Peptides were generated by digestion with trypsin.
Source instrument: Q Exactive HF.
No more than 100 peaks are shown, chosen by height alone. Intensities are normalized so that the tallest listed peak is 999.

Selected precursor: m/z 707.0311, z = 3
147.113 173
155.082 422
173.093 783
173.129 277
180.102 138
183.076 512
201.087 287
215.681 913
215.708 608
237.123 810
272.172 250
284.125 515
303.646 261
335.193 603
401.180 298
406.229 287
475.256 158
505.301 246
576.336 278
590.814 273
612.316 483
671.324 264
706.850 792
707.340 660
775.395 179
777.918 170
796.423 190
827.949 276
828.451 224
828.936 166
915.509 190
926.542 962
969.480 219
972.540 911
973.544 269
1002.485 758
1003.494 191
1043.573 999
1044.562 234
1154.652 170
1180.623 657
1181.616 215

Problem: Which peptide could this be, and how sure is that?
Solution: EATYTM[Oxidation]LLHAGPEIAVASTK - 0.99

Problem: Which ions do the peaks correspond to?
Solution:
- 147.113: y1+
- 335.193: y3+
- 406.229: y4+
- 505.301: y5+
- 576.336: y6+
- 915.509: y9+
- 972.540: y10+
- 1043.573: y11+
- 1180.623: y12+
- 590.814: y12++
- 827.949: y16++
- 201.087: b2+
- 183.076: b2-H2O+
- 284.125: b3-H2O+
- 173.093: a2+
- 155.082: GP internal
- 475.256: TM[Oxidation]LL internal
- 828.451: y16++ isotope
- 973.544: y10+ isotope
- 1181.616: y12+ isotope

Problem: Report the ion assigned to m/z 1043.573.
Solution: Ion y11+ is the peak at m/z 1043.573: the last 11 residues (AGPEIAVASTK), charge 1+.